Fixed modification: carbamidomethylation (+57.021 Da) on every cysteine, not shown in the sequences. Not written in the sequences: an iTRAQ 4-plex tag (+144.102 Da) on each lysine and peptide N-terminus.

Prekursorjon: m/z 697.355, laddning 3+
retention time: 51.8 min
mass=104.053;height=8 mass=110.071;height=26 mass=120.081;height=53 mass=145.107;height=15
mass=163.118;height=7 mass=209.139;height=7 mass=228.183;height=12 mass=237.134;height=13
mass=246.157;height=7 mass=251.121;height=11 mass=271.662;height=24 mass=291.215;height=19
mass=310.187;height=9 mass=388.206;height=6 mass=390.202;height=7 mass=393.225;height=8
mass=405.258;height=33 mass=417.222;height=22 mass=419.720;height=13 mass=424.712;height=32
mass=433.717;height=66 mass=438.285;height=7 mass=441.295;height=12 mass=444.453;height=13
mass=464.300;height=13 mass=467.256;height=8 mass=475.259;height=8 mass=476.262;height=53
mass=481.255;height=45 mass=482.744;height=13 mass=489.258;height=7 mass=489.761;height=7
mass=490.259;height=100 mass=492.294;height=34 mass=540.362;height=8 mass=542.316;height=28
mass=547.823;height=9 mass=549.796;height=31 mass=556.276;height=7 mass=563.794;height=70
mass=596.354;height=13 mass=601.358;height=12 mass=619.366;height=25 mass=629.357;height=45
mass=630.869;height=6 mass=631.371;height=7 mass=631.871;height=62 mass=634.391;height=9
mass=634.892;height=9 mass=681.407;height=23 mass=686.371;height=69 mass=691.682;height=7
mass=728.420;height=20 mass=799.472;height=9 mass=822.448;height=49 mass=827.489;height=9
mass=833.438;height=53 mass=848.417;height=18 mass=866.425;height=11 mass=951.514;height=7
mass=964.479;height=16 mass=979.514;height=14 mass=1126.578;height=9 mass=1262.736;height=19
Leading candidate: KSDCSLFMFGSHNK
ID confidence: 0.99
Elemental formula: C83[13C]9H144N23[15N]3O25S2; Explained intensity: 58%; Bond coverage: 10 of 13; Protein match: Ribosome production factor 2 homolog (RPF2, Q9H7B2); Position in protein: 84-97; Taxon: Homo sapiens; Measured neutral mass: 2089.043 Da
Interpreted peaks: 490.259 b6++ | 563.794 b7++ | 686.371 y5 | 433.717 b5++ | 833.438 y6 | 120.081 immonium F | 481.255 b6-H2O++ | 405.258 y2 | 424.712 b5-H2O++ | 542.316 y3 | 110.071 immonium H | 619.366 b3 | 271.662 y3++ | 417.222 y6++ | 291.215 y1 | 848.417 b5-H2O | 964.479 y7 | 979.514 b6 | 482.744 y7++ | 601.358 b3-H2O | 866.425 b5 | 1126.578 b7 | 310.187 b3++ | 104.053 immonium M | 691.682 prec-NH3+++ | 951.514 a6 | 390.202 b4++ | 556.276 y8++
Likely co-fragmented peptide: TFVHVVPAKPEGTFK (3+), giving 393.225 b2 | 438.285 y2 | 492.294 b3 | 596.354 y4 | 629.357 b4 | 728.420 b5 | 822.448 y6 | 827.489 b6 | 1262.736 y9

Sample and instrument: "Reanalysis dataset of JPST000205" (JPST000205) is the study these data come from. The sample was taken from Homo sapiens. Recorded for this sample: strain: HCT116; material: cells; health: colorectal cancer; itraq mix: metastatic clone (116, 117) vs non-metastatic parent clone (114, 115). The proteins were cleaved with trypsin. Data acquired on LTQ Orbitrap Velos.